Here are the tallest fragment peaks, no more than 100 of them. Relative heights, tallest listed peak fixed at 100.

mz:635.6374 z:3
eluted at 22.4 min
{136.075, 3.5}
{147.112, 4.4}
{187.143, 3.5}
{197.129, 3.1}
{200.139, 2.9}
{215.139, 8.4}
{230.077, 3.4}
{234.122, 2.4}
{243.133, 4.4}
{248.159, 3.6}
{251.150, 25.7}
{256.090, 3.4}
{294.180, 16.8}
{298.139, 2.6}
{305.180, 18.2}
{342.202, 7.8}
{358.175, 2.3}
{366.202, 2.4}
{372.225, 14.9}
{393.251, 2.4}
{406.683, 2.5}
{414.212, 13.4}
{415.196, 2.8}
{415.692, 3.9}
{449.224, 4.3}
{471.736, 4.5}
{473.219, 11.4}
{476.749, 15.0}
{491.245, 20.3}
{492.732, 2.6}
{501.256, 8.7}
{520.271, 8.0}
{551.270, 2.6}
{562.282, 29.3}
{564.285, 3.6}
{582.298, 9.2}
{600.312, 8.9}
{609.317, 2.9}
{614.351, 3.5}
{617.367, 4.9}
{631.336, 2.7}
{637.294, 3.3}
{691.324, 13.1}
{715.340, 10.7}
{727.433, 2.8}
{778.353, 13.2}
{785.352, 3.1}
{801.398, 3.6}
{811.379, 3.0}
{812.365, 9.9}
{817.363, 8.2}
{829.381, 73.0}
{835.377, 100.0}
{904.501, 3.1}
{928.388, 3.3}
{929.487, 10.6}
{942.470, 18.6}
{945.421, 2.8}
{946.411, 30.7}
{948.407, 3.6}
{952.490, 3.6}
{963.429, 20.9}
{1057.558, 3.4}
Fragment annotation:
- imm(Y), 136.075
- y1, 147.112
- int DN, 230.077
- y2, 248.159
- b2, 251.150
- y3, 305.180
- b6²⁺, 358.175
- b7-NH3²⁺, 406.683
- b3, 414.212
- b7²⁺, 415.196
- b8²⁺, 471.736
- y10-H2O²⁺, 473.219
- y5, 491.245
- y6, 562.282
- b5-H2O, 582.298
- b5, 600.312
- y7, 691.324
- b6, 715.340
- y8, 778.353
- b7-H2O, 811.379
- y9-H2O, 817.363
- b7, 829.381
- y9, 835.377
- b8, 942.470
- y10-H2O, 945.421
- y10-NH3, 946.411
- y10, 963.429
Top candidate: LHYSVDNLQGSEAGEGTK
Posterior probability: 99%
Chemical formula: C80H125N23O31; Precursor error: -0.4 ppm; Source protein: Vitellogenin (NEZAVI_LOCUS342, A0A9P0E2W5); Residues: 541-558; Protein's organism: Nezara viridula

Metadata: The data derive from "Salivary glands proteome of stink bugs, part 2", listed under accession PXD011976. The sample originates from Nezara viridula. The sample: material: salivary glands; sex and stage: mature female; extract: soluble protein extract, trypsin digest. Proteins were cut into peptides with trypsin. Acquired on Q Exactive Plus.